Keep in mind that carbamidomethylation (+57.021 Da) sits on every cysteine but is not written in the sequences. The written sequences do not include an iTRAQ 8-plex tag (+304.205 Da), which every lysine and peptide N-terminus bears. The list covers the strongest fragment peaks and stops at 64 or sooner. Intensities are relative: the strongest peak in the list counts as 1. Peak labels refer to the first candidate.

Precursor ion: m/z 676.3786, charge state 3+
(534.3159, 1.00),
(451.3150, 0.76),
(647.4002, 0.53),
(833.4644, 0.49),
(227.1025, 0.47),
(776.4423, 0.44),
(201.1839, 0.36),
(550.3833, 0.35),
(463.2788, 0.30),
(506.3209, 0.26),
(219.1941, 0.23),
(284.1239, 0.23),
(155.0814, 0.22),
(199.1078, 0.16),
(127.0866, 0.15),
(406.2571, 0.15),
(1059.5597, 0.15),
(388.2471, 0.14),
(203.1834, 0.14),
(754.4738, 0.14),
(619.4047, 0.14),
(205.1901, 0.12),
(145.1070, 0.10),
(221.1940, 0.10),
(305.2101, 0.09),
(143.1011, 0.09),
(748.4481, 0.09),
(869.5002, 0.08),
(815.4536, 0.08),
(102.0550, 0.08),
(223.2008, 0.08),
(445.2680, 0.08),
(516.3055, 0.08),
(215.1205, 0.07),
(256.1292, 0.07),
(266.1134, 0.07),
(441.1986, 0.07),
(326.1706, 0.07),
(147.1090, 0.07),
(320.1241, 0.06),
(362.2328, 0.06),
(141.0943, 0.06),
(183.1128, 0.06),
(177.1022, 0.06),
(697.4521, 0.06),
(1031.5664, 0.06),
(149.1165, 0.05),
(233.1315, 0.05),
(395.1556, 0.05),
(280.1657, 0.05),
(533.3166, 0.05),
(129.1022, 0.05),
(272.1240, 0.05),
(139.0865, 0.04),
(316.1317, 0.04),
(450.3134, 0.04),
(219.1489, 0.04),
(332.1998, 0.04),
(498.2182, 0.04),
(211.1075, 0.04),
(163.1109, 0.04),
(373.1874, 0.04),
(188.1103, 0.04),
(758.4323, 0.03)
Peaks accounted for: immonium E at 102.0550; GP-CO internal at 127.0866; GP internal at 155.0814; PE-CO internal at 199.1078; PE internal at 227.1025; EGP-H2O internal at 266.1134; VDG internal at 272.1240; EGP internal at 284.1239; intact tag at 305.2101; DGF internal at 320.1241; PEV internal at 326.1706; b1+ at 406.2571; PEVD internal at 441.1986; b2-H2O+ at 445.2680; y1+ at 451.3150; b2+ at 463.2788; PEVDG internal at 498.2182; a3+ at 506.3209; b3-H2O+ at 516.3055; b3+ at 534.3159; y2+ at 550.3833; a4+ at 619.4047; b4+ at 647.4002; y3+ at 697.4521; a5+ at 748.4481; y4+ at 754.4738; b5-H2O+ at 758.4323; b5+ at 776.4423; b6-H2O+ at 815.4536; b6+ at 833.4644; y5+ at 869.5002; a8+ at 1031.5664; b8+ at 1059.5597
Possible sequences:
1. TGALEGPEVDGFVK 99%
PTMs: only the fixed ones
Calculated monoisotopic mass: 2026.1196 Da
Cleavages seen: 12 of 13
Source protein: Secretagogin (Scgn, Q6R556)
Residues: 214-227
Neutral mass: 2026.114 Da

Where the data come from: organism=Rattus rattus. Sample details: material: INS-1E insulinoma cells; strain: INS-1E. Peptides were produced with trypsin as the protease. Spectra from LTQ Orbitrap Velos, fragmentation method HCD.